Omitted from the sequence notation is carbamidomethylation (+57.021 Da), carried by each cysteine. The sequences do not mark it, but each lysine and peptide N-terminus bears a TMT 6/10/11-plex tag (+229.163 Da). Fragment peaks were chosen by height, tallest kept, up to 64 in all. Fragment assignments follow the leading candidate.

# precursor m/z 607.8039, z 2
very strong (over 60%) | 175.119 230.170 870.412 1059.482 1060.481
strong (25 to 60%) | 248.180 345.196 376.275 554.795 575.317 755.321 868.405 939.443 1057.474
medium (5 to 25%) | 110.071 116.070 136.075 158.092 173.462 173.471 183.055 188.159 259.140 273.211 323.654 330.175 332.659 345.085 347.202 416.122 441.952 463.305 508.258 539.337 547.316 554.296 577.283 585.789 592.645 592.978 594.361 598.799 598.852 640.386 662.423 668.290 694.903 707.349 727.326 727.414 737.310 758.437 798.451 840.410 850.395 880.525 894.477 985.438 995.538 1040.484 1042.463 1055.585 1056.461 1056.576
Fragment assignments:
136.075 → imm Y
158.092 → y1-17
175.119 → y1
230.170 → cleaved tag
259.140 → y2-17
330.175 → y3-17
345.196 → b1
347.202 → y3
508.258 → b2
547.316 → y5
598.799 → parent-18^2+
668.290 → b3
707.349 → y6
727.326 → a4
737.310 → b4-18
755.321 → b4
840.410 → a5
850.395 → b5-18
868.405 → b5
870.412 → y7
939.443 → b6
1040.484 → b7
Proposed sequence: DYCSLATR (prob. 0.99)
Bonds covered: 7 of 7
Species: Chaetomium thermophilum
Precursor neutral mass: 1213.593 Da
Order not shown by the fragments: none

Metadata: Organism(s): Thermochaetoides thermophila. Digest: trypsin. Acquired on Q Exactive Plus with HCD.